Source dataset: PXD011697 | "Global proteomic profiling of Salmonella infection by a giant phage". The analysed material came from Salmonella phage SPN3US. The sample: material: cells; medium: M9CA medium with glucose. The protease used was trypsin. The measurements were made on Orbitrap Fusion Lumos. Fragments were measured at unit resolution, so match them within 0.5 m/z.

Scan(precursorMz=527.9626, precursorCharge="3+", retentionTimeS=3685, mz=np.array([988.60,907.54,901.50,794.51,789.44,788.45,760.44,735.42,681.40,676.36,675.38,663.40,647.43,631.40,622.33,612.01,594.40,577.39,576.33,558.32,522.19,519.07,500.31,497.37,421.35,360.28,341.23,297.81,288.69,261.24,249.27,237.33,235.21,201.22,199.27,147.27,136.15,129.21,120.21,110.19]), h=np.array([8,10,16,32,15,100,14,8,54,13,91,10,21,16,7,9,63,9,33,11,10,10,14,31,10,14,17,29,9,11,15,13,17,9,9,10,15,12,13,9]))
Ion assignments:
- 788.45: b6
- 675.38: b5
- 594.40: y5
- 681.40: y6
- 576.33: b4
- 794.51: y7
- 497.37: y4
- 647.43: a5
- 341.23: y6^2+
- 901.50: b7
- 789.44: b6 isotope
- 249.27: y4^2+
- 360.28: y3
- 120.21: imm(F)
- 676.36: b5 isotope
- 129.21: y1-H2O
- 261.24: y2
- 558.32: b4-H2O
- 907.54: y8
- 147.27: y1
- 522.19: precursor-H2O^3+
- 663.40: y6-H2O
- 612.01: b10^2+
- 288.69: b4^2+
- 110.19: imm(H)
- 988.60: b8
Peptide: [Acetyl]-ERFTVLISPHVNK (uncertain, 60%)
Observed mass: 1580.866 Da